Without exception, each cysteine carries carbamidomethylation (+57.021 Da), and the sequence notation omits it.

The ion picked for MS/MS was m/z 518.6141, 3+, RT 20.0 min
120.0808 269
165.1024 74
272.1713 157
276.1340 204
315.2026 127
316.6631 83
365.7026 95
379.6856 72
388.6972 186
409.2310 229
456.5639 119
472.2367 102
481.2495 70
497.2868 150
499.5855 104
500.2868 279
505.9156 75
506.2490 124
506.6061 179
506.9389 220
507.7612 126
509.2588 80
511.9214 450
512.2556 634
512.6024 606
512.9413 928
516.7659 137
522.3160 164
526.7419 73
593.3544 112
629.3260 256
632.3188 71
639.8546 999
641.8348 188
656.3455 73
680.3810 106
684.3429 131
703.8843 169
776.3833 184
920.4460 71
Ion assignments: 272.1713 is y2 +PR, 409.2310 is y3 +H, 522.3160 is y4 +L, 593.3544 is y5 +A, 680.3810 is y6 +S, 639.8546 is y12^2+, 703.8843 is y13^2+ +Q, 276.1340 is b2 +FQ, 365.7026 is b6^2+, 481.2495 is b9^2+ +GSS, 516.7659 is b10^2+ +A, 641.8348 is b12^2+ +LH, 472.2367 is b9-18^2+, 507.7612 is b10-18^2+, 512.9413 is precursor-17^3+, 120.0808 is immonium F
Proposed peptide: FQARVQGSSALHPR, very strong
PTMs: none
Calculated mass: 1552.8223 Da
Share of listed intensity explained: 48%
Cleavages seen: 8 of 13
Measured neutral mass: 1552.820 Da

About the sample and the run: Experimental condition: run type: standard. Dissociation method: HCD. No biological sample was used; the peptides were synthesised.